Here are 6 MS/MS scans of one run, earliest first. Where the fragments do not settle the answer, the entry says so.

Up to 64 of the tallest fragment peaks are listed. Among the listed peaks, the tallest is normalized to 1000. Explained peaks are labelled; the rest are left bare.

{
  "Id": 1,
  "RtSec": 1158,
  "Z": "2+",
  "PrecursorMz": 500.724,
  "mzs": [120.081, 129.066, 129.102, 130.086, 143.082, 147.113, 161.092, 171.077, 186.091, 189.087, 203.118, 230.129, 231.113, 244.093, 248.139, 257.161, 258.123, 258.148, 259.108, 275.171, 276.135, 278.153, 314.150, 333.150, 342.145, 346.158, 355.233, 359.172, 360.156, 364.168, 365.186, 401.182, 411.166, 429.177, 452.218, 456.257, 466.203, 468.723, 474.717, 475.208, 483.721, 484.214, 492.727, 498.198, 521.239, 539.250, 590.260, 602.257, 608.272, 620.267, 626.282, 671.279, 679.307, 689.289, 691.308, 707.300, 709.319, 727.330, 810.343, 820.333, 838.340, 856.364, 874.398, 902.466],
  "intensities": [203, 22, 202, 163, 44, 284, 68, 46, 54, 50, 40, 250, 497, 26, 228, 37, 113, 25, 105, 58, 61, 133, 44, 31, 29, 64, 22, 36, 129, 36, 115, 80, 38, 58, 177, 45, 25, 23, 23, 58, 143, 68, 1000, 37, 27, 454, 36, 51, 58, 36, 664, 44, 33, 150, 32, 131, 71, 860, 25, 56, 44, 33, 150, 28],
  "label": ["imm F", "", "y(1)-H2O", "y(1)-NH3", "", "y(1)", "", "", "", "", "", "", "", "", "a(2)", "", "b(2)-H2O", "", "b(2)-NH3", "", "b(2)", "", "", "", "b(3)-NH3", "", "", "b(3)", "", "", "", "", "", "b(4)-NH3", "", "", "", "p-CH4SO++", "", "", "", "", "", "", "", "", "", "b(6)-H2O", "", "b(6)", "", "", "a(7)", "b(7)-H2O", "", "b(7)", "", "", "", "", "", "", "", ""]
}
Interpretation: QFT[Dehydrated]SSSSM[Oxidation]K (confidence 40%); or QFTS[Dehydrated]SSSM[Oxidation]K (confidence 30%); or QFTSSS[Dehydrated]SM[Oxidation]K (confidence 5%); or QFTSS[Dehydrated]SSM[Oxidation]K (confidence 5%); or anything else (confidence 20%)
The site of the modification is ambiguous.

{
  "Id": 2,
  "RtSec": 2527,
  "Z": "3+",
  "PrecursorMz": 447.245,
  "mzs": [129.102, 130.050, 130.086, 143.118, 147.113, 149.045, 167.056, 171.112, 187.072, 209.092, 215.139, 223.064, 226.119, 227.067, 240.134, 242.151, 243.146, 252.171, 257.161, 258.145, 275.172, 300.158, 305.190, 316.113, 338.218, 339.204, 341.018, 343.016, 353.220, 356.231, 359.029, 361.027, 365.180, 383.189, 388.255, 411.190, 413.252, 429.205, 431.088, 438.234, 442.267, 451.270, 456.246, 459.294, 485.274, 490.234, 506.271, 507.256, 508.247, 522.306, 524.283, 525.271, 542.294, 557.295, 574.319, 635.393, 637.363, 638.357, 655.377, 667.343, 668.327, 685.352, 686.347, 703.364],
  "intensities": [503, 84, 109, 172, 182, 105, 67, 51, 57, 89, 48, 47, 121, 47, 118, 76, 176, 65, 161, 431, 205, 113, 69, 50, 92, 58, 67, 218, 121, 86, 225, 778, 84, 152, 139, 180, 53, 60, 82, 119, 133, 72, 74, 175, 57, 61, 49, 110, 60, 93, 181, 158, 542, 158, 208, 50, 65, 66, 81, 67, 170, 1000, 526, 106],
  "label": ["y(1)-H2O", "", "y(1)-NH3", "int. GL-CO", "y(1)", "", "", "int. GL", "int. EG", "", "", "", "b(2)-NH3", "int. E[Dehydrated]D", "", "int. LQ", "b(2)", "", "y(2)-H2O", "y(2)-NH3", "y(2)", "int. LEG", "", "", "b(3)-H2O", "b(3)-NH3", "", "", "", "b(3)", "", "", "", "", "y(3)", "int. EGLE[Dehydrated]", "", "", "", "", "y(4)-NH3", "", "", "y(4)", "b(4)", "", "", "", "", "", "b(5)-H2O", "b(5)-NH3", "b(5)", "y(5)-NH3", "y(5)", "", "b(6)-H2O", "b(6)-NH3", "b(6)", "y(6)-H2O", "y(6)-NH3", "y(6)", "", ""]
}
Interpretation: NKLEGLE[Dehydrated]DALQK (confidence 90%)
PTMs: dehydration on E7 | Elemental formula: C58H98N16O20 | Matched intensity: 61% | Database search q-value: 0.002

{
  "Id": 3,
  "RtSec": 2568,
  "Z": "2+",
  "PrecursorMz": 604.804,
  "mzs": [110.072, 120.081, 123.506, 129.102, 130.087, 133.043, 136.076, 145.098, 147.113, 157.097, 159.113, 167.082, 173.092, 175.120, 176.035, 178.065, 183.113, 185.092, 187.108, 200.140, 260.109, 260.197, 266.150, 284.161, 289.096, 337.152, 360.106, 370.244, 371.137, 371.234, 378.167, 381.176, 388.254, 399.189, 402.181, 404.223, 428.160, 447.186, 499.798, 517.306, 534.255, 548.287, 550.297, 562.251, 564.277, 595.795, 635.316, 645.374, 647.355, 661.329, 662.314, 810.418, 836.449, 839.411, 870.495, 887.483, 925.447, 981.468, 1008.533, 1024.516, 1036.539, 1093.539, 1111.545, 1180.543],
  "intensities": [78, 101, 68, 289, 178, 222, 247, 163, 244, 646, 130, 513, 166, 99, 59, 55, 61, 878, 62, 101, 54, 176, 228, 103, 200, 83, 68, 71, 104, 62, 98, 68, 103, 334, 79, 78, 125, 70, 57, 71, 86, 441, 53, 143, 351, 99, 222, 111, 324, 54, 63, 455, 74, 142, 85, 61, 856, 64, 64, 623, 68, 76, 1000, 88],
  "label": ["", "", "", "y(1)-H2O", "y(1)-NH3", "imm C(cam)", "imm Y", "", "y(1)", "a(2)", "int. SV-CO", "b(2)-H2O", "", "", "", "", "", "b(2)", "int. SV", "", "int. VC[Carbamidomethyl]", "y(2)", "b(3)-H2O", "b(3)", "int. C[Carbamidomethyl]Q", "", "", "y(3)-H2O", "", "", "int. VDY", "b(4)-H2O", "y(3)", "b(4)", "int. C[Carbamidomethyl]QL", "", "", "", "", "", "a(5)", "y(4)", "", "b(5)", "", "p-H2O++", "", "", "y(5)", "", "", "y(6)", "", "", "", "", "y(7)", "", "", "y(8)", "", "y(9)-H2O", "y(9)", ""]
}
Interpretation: PSVDYVC[Carbamidomethyl]QLK (confidence 99%)
PTMs: carbamidomethylation on C7 | Elemental formula: C53H85N13O17S | Matched intensity: 74% | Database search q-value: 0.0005 | Taxon: Homo sapiens

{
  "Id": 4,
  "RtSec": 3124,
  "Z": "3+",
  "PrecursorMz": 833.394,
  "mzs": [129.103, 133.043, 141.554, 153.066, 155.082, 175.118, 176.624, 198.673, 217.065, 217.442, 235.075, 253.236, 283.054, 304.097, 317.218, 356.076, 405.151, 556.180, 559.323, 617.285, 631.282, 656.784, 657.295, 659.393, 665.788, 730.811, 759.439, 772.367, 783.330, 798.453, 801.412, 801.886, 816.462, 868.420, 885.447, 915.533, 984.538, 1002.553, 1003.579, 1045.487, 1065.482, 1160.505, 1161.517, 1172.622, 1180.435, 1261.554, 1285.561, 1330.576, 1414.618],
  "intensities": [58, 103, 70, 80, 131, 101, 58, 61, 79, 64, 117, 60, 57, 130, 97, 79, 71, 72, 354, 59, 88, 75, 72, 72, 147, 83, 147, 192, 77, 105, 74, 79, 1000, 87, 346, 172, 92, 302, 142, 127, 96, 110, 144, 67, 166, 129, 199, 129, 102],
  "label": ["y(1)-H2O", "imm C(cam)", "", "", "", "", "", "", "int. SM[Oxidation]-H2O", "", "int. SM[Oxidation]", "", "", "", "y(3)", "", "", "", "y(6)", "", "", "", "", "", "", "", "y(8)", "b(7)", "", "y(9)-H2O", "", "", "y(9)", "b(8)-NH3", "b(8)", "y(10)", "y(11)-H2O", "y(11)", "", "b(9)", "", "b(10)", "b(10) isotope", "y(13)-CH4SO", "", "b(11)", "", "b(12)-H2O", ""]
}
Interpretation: LPMQTSNIC[Carbamidomethyl]DTSM[Oxidation]SVGTVGGQGIK picked at isotope +1 (confidence 90%)
PTMs: carbamidomethylation on C9 and oxidation on M13 | Elemental formula: C101H173N29O38S3 | Matched intensity: 61% | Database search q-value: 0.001 | Taxon: Homo sapiens

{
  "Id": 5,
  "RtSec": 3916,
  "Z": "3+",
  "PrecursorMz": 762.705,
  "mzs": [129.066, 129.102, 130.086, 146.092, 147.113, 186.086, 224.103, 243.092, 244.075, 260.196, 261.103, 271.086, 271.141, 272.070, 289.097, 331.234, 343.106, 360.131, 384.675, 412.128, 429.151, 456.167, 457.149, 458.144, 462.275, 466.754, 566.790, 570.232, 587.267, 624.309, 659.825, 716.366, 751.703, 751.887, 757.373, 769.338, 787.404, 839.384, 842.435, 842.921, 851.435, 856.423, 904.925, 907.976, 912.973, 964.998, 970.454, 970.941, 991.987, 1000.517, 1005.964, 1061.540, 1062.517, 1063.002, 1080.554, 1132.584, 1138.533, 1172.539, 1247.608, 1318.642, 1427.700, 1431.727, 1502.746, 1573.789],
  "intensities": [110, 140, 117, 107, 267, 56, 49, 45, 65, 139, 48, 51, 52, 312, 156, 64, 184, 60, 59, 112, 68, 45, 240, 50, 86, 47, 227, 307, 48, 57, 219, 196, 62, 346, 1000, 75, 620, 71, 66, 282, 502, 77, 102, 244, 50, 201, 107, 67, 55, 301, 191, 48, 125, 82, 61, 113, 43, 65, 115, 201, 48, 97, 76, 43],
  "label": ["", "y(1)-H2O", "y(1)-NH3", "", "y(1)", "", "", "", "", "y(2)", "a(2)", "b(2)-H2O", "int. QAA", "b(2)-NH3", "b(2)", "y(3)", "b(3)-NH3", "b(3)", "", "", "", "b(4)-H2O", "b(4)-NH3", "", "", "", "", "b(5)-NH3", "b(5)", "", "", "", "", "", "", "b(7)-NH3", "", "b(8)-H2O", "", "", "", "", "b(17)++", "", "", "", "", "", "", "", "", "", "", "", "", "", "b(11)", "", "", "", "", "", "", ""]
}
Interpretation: QC[Carbamidomethyl]ANLQAAIAD[Dehydrated]AEQRGEM[Oxidation]ALK (confidence 15%); or QC[Carbamidomethyl]ANLQAAIADAE[Dehydrated]QRGEM[Oxidation]ALK (confidence 10%); or QC[Carbamidomethyl]ANLQAAIADAEQRGE[Dehydrated]M[Oxidation]ALK (confidence 10%); or anything else (confidence 65%)
The site of the modification is ambiguous.

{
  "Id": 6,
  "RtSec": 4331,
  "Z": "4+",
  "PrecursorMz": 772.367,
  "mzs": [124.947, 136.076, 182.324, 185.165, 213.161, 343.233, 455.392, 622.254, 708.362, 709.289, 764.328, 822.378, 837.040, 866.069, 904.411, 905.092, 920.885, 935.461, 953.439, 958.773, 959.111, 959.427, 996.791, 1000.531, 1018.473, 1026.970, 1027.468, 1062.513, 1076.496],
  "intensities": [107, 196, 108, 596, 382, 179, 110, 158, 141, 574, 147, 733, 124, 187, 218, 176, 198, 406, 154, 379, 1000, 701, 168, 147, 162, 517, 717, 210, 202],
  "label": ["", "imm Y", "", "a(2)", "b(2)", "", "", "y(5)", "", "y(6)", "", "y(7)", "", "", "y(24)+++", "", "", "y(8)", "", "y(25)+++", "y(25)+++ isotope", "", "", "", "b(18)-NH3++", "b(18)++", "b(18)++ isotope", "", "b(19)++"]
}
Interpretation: VLYDAEISQIHQSVTDTNVILSMDNSR and a potassium ion in place of a proton (+37.956 Da), position not fixed by the fragments (confidence 40%); or anything else (confidence 60%)

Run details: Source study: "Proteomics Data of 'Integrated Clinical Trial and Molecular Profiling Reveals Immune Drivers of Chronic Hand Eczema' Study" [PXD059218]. Taxonomy: Homo sapiens. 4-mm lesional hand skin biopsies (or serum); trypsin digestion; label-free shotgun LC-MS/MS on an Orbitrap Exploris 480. Sample details: material: skin. The proteins had been digested by trypsin. The mass spectrometer used was Orbitrap Exploris 480, with HCD as the fragmentation method.